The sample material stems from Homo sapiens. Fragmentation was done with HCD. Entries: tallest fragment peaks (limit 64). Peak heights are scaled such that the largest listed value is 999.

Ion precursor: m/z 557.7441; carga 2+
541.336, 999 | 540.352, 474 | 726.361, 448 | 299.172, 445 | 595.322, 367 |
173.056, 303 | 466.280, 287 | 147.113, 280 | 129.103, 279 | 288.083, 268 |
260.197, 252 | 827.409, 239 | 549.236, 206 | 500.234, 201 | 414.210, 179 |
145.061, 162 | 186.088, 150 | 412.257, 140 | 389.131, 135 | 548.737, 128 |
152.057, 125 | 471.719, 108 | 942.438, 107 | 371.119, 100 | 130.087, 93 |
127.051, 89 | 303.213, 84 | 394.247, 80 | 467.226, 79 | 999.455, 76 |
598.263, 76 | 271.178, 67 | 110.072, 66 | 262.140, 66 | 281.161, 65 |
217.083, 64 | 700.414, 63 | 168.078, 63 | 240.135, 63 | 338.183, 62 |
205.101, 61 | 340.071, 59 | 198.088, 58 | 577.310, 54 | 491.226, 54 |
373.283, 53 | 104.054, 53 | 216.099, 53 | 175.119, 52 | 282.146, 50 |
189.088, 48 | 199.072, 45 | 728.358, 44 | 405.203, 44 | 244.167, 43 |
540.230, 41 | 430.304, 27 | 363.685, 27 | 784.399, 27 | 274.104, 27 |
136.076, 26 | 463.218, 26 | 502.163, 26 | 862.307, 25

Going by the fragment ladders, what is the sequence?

Precursor (2+) at m/z 557.7441: neutral mass 1113.474 Da.

Series: y; read from: C-terminus; start: water plus a proton (19.018):
y1 147.113: +128.095 = K
y2 303.213: +156.100 = R
y3 466.280: +163.067 = Y
y4 595.322: +129.042 = E
y5 726.361: +131.039 = M
y6 827.409: +101.048 = T
y7 942.438: +115.029 = D
y8 999.455: +57.017 = G
From the final y ion to the full peptide (MH+): 115.03 = maybe D

b-ion ladder, read starting at the N-terminus, from a single proton (1.007):
b2 173.056: +172.049 = a gap that could be D + G
b3 288.083: +115.027 = D
b4 389.131: +101.048 = T

Putting the steps together: [115.03]GDTMEYRK. This is not a full sequence.

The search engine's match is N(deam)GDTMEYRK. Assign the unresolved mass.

115.03 = N(deam) (calculated 115.027)
Total: 1113.476 Da calculated, 1113.474 Da from the precursor.

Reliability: 99%
Labelled peaks:
| m/z | ion |
|---|---|
| 104.05 | immonium M |
| 129.10 | y1-H2O |
| 130.09 | y1-NH3 |
| 136.08 | immonium Y |
| 145.06 | a2 |
| 147.11 | y1 |
| 173.06 | b2 |
| 189.09 | DT-CO internal |
| 199.07 | DT-H2O internal |
| 217.08 | DT internal |
| 274.10 | GDT internal |
| 288.08 | b3 |
| 303.21 | y2 |
| 363.69 | y5^2+ |
| 371.12 | b4-H2O |
| 389.13 | b4 |
| 405.20 | y6-H2O^2+ |
| 414.21 | y6^2+ |
| 466.28 | y3 |
| 471.72 | y7^2+ |
| 491.23 | y8-H2O^2+ |
| 500.23 | y8^2+ |
| 502.16 | b5-H2O |
| 548.74 | precursor-H2O^2+ |
| 549.24 | precursor-NH3^2+ |
| 577.31 | y4-H2O |
| 595.32 | y4 |
| 726.36 | y5 |
| 827.41 | y6 |
| 942.44 | y7 |
| 999.46 | y8 |